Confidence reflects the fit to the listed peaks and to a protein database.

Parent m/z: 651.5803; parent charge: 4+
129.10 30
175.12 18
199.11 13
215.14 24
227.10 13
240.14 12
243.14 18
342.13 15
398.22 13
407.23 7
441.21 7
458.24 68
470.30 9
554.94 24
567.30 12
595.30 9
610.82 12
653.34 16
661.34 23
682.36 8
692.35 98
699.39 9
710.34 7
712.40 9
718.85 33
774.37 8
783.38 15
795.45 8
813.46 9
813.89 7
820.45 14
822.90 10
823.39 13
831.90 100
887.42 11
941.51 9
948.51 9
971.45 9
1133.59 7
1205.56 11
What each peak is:
| m/z | ion |
|---|---|
| 175.12 | y(1) +R |
| 458.24 | y(4) +PGE |
| 595.30 | y(5) +H |
| 692.35 | y(6) +P |
| 820.45 | y(7) +K |
| 948.51 | y(8) +Q |
| 1133.59 | y(10) +GQ |
| 567.30 | y(10)^2 |
| 610.82 | y(11)^2 +S |
| 661.34 | y(12)^2 +T |
| 718.85 | y(13)^2 +D |
| 783.38 | y(14)^2 +E |
| 831.90 | y(15)^2 +P |
| 554.94 | y(15)^3 |
| 243.14 | b(2) +LE |
| 470.30 | b(4) +KV |
| 712.40 | b(6) +NQ |
| 813.46 | b(7) +T |
| 407.23 | b(7)^2 |
| 941.51 | b(8) +Q |
| 441.21 | y(4)-NH3 |
| 710.34 | y(13)-NH3^2 |
| 774.37 | y(14)-H2O^2 |
| 822.90 | y(15)-H2O^2 |
| 823.39 | y(15)-NH3^2 |
| 887.42 | y(16)-NH3^2 |
| 398.22 | b(7)-H2O^2 |
| 215.14 | a(2) |
| 199.11 | internal-PE-CO |
| 227.10 | internal-PE |
| 342.13 | internal-PED |
Suggested sequence: LEKVNQTQPEDTSGQQKPHPGER 99%
PTMs: none; Chemical formula: C108H175N35O40; Theoretical neutral mass: 2602.2736 Da; Error: +7.1 ppm; Bonds covered: 16 of 22; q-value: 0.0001; Taxon: Homo sapiens; Measured neutral mass: 2602.292 Da; Order taken from the database: L1-E2, K3-V4, N5-Q6, G14-Q15, P20-E22

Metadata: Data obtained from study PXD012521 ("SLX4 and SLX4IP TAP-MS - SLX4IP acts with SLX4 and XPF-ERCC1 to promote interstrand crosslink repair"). The analysed material came from Homo sapiens. Sample conditions: strain: HEK293T; material: cells; genotype: stable expression of C-terminal SFB-tagged SLX4IP; treatment: untreated; extract: tandem affinity purification (streptavidin and S-protein beads). Digestion enzyme: trypsin. How were the spectra acquired? On Q Exactive, using HCD.